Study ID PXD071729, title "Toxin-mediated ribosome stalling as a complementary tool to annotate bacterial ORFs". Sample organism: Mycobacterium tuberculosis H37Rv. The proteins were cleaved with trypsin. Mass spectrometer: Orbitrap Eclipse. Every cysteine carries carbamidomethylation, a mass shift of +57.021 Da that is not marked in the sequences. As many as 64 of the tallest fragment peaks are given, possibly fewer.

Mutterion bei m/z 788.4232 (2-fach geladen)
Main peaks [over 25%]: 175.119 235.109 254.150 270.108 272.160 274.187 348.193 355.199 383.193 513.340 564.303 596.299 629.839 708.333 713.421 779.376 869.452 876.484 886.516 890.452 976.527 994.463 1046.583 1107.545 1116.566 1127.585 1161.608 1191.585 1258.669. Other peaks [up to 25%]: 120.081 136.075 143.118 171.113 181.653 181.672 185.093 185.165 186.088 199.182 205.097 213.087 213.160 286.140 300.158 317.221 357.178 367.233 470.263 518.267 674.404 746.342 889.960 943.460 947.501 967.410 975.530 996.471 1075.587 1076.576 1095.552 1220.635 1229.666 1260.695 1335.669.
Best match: FGIPDGLYAEPVAVK - 0.99
PTMs: none | Chemical formula: C75H114N16O21 | Monoisotopic mass: 1574.8344 Da | Mass error: -1.6 ppm | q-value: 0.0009 | Order not fixed by the main ion series: F1-G2, G6-L7, A9-E10, P11-V12, A13-K15
Annotated peaks: {"876.484": "y8+", "629.839": "y12++", "1258.669": "y12+", "513.340": "y5+", "713.421": "y7+", "270.108": "internal PDG", "1046.583": "y10+", "348.193": "internal LYA", "383.193": "internal GIPD", "1161.608": "y11+", "120.081": "immonium F", "205.097": "b2+", "286.140": "internal DGL", "317.221": "y3+", "136.075": "immonium Y", "367.233": "internal PVAV"}
Probably mixed in: AVADLLSQAGFDDVR [z=2] - b2+ 171.113, y1+ 175.119, y2+ 274.187, b4+ 357.178, b5+ 470.263, y6+ 708.333, y9+ 994.463, y10+ 1107.545, y11+ 1220.635